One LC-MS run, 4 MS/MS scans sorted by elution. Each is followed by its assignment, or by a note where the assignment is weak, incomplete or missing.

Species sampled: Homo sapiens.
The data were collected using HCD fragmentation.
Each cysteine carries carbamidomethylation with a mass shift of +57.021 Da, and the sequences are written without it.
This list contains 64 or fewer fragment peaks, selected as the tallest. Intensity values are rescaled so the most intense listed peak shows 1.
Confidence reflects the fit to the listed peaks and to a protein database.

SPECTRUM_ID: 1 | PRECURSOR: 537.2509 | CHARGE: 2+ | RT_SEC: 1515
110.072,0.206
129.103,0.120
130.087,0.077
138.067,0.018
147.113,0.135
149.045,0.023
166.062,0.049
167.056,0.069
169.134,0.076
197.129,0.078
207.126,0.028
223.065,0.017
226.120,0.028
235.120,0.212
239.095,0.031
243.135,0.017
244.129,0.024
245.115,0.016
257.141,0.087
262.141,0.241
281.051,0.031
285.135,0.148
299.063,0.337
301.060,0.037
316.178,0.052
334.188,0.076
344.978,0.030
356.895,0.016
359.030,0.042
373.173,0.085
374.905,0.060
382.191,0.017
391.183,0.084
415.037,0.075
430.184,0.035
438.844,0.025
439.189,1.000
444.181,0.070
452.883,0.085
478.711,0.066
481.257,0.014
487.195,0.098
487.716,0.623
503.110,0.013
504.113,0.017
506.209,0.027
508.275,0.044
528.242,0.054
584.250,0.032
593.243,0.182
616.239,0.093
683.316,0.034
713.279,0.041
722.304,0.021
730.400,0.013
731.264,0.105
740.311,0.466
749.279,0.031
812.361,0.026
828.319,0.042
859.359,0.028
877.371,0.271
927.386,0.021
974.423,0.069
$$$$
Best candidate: VPHFSDEDK, probability 0.99
Explained intensity: 77%
Residues whose order the peaks leave open: none
Assignments: [(110.072, "immonium H"), (129.103, "y1-H2O"), (130.087, "y1-NH3"), (147.113, "y1"), (169.134, "a2"), (197.129, "b2"), (207.126, "PH-CO internal"), (235.120, "PH internal"), (244.129, "y2-H2O"), (245.115, "y2-NH3"), (257.141, "HF-CO internal"), (262.141, "y2"), (285.135, "HF internal"), (316.178, "b3-H2O"), (334.188, "b3"), (373.173, "y3-H2O"), (382.191, "PHF internal"), (391.183, "y3"), (430.184, "y7-H2O²⁺"), (439.189, "y7²⁺"), (478.711, "y8-H2O²⁺"), (481.257, "b4"), (487.195, "HFSD internal"), (487.716, "y8²⁺"), (506.209, "y4"), (528.242, "precursor-H2O²⁺"), (584.250, "PHFSD internal"), (593.243, "y5"), (683.316, "b6"), (722.304, "y6-H2O"), (740.311, "y6"), (812.361, "b7"), (859.359, "y7-H2O"), (877.371, "y7"), (927.386, "b8"), (974.423, "y8")]

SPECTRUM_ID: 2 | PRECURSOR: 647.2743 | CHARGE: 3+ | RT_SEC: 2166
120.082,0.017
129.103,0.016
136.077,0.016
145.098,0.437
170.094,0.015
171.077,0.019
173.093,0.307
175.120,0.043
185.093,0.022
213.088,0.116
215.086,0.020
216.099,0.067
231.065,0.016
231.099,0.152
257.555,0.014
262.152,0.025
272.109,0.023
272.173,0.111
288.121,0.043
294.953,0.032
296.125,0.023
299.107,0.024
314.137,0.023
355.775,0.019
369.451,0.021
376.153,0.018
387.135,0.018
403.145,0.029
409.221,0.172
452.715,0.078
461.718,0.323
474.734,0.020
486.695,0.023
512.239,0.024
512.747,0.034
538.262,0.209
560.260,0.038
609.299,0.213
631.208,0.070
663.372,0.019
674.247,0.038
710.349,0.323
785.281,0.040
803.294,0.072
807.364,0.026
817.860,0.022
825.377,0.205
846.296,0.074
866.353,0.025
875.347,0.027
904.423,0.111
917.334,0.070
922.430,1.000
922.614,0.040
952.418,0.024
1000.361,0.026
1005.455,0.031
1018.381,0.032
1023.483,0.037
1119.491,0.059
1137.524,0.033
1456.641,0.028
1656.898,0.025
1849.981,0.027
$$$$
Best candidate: (ac)-ADDGCLENTPDTAEFSR, probability 0.99
Explained intensity: 79%
Residues whose order the peaks leave open: A1-L6
Assignments: [(120.082, "immonium F"), (145.098, "TA-CO internal"), (173.093, "TA internal"), (175.120, "y1"), (185.093, "PD-CO internal"), (213.088, "PD internal"), (216.099, "NT internal"), (262.152, "y2"), (288.121, "DTA internal"), (296.125, "TPD-H2O internal"), (314.137, "TPD internal"), (409.221, "y3"), (452.715, "y8-H2O²⁺"), (461.718, "y8²⁺"), (512.239, "y9²⁺"), (538.262, "y4"), (560.260, "y10-H2O²⁺"), (609.299, "y5"), (674.247, "b6"), (710.349, "y6"), (785.281, "b7-H2O"), (803.294, "b7"), (807.364, "y7-H2O"), (825.377, "y7"), (904.423, "y8-H2O"), (917.334, "b8"), (922.430, "y8"), (1018.381, "b9"), (1023.483, "y9"), (1137.524, "y10")]

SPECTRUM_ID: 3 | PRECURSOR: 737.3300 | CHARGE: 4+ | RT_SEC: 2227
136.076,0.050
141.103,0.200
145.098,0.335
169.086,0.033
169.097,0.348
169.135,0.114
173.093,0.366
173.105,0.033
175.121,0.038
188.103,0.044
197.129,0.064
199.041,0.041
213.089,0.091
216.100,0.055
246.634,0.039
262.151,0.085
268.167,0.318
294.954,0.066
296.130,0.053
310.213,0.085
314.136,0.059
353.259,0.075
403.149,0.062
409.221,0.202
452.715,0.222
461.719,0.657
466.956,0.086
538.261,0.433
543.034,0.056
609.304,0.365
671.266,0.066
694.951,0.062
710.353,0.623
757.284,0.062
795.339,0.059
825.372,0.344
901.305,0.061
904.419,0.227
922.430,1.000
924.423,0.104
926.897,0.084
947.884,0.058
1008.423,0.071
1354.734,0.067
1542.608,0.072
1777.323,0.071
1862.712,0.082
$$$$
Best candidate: PPNPCPVGKTADDGCLEN(deam)TPDTAEFSR, probability 0.45; PPN(deam)PCPVGKTADDGCLENTPDTAEFSR, probability 0.45
Assignments for the first candidate: [(145.098, "TA-CO internal"), (169.135, "PV-CO internal"), (173.093, "TA internal"), (175.121, "y1"), (197.129, "PV internal"), (213.089, "PD internal"), (262.151, "y2"), (314.136, "N(deam)TP internal"), (403.149, "TADD internal"), (409.221, "y3"), (452.715, "y8-H2O²⁺"), (461.719, "y8²⁺"), (538.261, "y4"), (609.304, "y5"), (710.353, "y6"), (825.372, "y7"), (904.419, "y8-H2O"), (922.430, "y8")]

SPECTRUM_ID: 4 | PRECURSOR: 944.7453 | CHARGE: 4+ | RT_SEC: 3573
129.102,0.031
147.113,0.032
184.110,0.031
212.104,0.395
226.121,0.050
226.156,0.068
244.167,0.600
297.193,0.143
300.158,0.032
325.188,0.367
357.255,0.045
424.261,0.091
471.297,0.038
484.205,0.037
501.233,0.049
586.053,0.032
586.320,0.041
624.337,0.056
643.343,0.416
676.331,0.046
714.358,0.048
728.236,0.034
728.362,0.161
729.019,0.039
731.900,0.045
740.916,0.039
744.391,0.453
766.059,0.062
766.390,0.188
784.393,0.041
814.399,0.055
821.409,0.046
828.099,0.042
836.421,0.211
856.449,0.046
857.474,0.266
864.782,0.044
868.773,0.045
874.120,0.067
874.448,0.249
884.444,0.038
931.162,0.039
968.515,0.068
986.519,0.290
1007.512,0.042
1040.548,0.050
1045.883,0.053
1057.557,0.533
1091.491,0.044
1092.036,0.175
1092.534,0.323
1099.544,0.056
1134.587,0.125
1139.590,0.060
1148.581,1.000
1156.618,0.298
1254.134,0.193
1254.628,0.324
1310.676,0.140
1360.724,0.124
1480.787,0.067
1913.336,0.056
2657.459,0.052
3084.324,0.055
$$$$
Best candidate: VGPQSIEGGAHEGLQHLGPFGNIPNIVAELTGDNIPK, probability 0.90
Explained intensity: 78%
Residues whose order the peaks leave open: V1-G18, P19-N22, P24-N25
Assignments: [(129.102, "a2"), (147.113, "y1"), (184.110, "PN-CO internal"), (212.104, "PN internal"), (226.121, "PQ internal"), (226.156, "a3"), (244.167, "y2"), (300.158, "IEG internal"), (325.188, "NIP internal"), (357.255, "y3"), (471.297, "y4"), (586.320, "y5"), (624.337, "PNIVAE internal"), (643.343, "y6"), (728.362, "b22³⁺"), (731.900, "y14-H2O²⁺"), (740.916, "y14²⁺"), (744.391, "y7"), (766.059, "b23³⁺"), (836.421, "b25³⁺"), (857.474, "y8"), (874.120, "b26³⁺"), (884.444, "b18²⁺"), (968.515, "y9-H2O"), (986.519, "y9"), (1057.557, "y10"), (1092.036, "b22²⁺"), (1092.534, "b22²⁺+i"), (1139.590, "y11-NH3"), (1148.581, "b23²⁺"), (1156.618, "y11"), (1254.134, "b25²⁺"), (1254.628, "b25²⁺+i"), (1310.676, "b26²⁺"), (1480.787, "y14")]